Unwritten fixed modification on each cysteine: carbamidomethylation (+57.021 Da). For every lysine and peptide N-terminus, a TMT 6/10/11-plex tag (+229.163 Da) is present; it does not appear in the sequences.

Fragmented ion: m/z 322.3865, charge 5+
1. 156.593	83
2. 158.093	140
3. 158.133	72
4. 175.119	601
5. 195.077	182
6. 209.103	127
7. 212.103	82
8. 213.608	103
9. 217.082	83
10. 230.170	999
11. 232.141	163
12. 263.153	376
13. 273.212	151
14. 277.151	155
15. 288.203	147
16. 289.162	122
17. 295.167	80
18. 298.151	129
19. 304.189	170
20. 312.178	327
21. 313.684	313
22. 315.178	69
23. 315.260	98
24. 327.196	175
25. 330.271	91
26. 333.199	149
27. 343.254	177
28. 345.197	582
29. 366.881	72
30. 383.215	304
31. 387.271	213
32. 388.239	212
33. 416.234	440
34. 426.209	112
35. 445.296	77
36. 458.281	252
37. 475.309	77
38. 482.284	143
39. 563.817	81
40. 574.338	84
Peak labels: 175.12 y1, 312.18 y2, 156.59 y2(2+), 383.22 y3, 482.28 y4, 345.20 b1, 416.23 b2, 277.15 b3(2+), 304.19 b4(3+), 333.20 b5(3+), 563.82 b6(2+), 158.09 y1-17, 388.24 a2, 209.10 internal-AH, 217.08 internal-SE, 445.30 internal-KS, 574.34 internal-KSE, 230.17 intact tag
Assignment: DAHKSEVAHR
Probability: 0.99
Elemental formula: C63[13C]8H116N20[15N]2O20
Monoisotopic mass: 1606.8945 Da
Intensity explained: 59%
Cleavages seen: 9 of 9
Taxon: Homo sapiens
Measured neutral mass: 1606.896 Da
Residues the ladder does not order: none

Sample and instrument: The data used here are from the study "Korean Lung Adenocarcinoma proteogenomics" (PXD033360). Species of origin: Homo sapiens. The digest was prepared with trypsin. The peptide ions were fragmented by HCD; the mass spectrometer was Q Exactive.